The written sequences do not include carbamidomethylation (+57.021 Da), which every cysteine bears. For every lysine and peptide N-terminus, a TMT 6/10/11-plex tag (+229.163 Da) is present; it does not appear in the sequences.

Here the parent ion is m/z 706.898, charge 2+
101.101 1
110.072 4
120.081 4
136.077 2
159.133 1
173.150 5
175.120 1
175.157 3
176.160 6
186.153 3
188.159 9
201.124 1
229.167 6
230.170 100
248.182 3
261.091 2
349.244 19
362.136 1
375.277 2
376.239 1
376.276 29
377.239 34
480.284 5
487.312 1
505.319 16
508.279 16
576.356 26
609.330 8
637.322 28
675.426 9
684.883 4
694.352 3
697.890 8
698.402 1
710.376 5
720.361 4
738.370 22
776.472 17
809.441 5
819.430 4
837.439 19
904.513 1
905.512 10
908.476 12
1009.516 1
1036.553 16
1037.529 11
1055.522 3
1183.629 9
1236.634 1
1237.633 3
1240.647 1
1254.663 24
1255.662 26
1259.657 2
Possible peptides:
#1 FMETVAEK	99%
Modifications: only the fixed ones; Matched intensity: 75%; Cleavages seen: 7 of 7; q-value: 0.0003; Order taken from the database: none
Peak annotations: 376.276 [y1]; 505.319 [y2]; 576.356 [y3]; 675.426 [y4]; 776.472 [y5]; 905.512 [y6]; 1036.553 [y7]; 377.239 [b1]; 508.279 [b2]; 637.322 [b3]; 738.370 [b4]; 837.439 [b5]; 908.476 [b6]; 487.312 [y2-H2O]; 720.361 [b4-H2O]; 819.430 [b5-H2O]; 349.244 [a1]; 480.284 [a2]; 609.330 [a3]; 710.376 [a4]; 809.441 [a5]; 697.890 [p-H2O++]; 201.124 [int. TV]; 261.091 [int. ME]; 362.136 [int. MET]; 120.081 [Imm-F]; 230.170 [cleaved tag]

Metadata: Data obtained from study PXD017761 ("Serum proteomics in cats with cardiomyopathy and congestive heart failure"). Species: Felis catus. The sample: material: serum. Proteolysis was carried out with trypsin. Tandem mass spectra were obtained on Q Exactive.